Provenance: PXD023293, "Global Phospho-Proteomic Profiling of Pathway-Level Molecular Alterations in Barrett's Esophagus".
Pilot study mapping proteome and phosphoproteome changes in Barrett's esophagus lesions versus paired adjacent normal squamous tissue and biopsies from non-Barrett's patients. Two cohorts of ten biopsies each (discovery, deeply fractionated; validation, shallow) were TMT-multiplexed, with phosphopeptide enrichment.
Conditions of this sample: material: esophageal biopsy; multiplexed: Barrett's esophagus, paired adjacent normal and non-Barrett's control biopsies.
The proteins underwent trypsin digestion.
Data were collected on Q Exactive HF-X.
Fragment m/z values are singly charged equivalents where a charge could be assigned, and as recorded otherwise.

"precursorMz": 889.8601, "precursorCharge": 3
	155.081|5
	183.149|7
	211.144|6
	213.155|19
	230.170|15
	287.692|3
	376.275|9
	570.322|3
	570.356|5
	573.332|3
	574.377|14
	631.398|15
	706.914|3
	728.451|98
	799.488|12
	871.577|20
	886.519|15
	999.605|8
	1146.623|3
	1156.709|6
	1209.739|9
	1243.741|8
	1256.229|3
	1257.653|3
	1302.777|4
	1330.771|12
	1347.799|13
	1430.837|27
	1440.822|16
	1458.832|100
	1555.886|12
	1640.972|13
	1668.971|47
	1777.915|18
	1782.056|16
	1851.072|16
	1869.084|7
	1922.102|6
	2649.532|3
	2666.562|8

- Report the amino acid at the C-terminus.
  Lysine (K)

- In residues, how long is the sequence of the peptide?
  20 residues in total.

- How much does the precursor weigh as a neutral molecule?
  2666.558 Da, where the mass equals 3 times (m/z − 1.00728).

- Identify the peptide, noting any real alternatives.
  [TMT6plex]-GQVK[TMT6plex]PSTSSQPILSAPGPTK[TMT6plex] (prob. 0.99)

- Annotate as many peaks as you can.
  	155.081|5 [internal PG]
	183.149|7 [internal PI-CO]
	211.144|6 [internal PI]
	213.155|19 [none]
	230.170|15 [tag ion]
	287.692|3 [y(3)^2]
	376.275|9 [y(1)]
	570.322|3 [none]
	570.356|5 [none]
	573.332|3 [none]
	574.377|14 [y(3)]
	631.398|15 [y(4)]
	706.914|3 [none]
	728.451|98 [y(5)]
	799.488|12 [y(6)]
	871.577|20 [b(4)]
	886.519|15 [y(7)]
	999.605|8 [y(8)]
	1146.623|3 [none]
	1156.709|6 [b(7)]
	1209.739|9 [y(10)]
	1243.741|8 [b(8)]
	1256.229|3 [none]
	1257.653|3 [none]
	1302.777|4 [a(9)]
	1330.771|12 [b(9)]
	1347.799|13 [none]
	1430.837|27 [a(10)]
	1440.822|16 [b(10)-H2O]
	1458.832|100 [b(10)]
	1555.886|12 [b(11)]
	1640.972|13 [a(12)]
	1668.971|47 [b(12)]
	1777.915|18 [none]
	1782.056|16 [b(13)]
	1851.072|16 [b(14)-H2O]
	1869.084|7 [b(14)]
	1922.102|6 [b(15)-H2O]
	2649.532|3 [none]
	2666.562|8 [none]

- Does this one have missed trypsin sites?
  None.

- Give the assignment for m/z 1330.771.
  The peak at m/z 1330.771 is the ion b(9), which here means the first 9 residues (GQVKPSTSS), charge 1+.

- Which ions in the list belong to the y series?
  y1, y3, y4, y5, y6, y7, y8 and y10.

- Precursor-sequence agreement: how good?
  A theoretical m/z of 889.8598 puts the error at +0.3 ppm.